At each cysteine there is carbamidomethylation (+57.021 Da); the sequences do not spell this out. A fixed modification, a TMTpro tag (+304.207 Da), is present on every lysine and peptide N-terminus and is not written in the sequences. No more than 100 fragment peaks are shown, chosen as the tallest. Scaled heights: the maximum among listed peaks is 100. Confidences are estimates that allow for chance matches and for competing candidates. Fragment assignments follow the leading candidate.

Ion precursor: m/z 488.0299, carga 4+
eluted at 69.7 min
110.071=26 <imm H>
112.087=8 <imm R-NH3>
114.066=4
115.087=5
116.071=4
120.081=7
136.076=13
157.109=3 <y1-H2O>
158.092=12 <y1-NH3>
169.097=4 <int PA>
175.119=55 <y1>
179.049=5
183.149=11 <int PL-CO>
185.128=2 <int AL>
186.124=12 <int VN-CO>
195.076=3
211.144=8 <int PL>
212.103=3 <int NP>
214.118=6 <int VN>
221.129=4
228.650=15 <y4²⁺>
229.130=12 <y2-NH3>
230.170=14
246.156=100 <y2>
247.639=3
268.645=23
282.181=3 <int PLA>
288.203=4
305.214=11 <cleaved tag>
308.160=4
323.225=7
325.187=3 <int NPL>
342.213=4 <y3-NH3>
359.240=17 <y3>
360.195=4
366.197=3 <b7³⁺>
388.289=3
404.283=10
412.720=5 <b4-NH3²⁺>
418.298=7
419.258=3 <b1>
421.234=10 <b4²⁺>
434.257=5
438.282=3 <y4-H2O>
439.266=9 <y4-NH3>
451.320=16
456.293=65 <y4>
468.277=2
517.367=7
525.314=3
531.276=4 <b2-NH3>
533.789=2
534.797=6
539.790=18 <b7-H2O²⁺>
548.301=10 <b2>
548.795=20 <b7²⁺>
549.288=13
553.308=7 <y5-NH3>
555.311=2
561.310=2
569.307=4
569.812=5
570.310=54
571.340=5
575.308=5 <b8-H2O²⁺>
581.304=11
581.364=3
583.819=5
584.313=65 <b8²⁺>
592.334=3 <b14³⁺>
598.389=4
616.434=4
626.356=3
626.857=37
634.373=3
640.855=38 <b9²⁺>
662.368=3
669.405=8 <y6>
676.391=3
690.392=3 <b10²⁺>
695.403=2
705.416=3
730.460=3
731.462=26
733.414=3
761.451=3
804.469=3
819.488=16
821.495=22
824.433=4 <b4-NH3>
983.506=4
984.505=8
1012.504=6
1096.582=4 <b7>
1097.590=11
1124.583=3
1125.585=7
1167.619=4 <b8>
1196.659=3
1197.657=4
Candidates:
1) NEHRPASALVNPLAR | 0.99
Molecular formula: C78[13C]7H142N26[15N]2O24; Explained intensity: 57%; Protein match: Protein transport protein Sec16A (SEC16A, O15027); Protein's organism: Homo sapiens; Measured neutral mass: 1948.090 Da

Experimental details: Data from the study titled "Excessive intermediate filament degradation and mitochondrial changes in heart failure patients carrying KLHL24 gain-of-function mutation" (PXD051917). Biological source: Homo sapiens. Proteins were cut into peptides with trypsin. Recorded with HCD fragmentation (instrument: Orbitrap Exploris 480).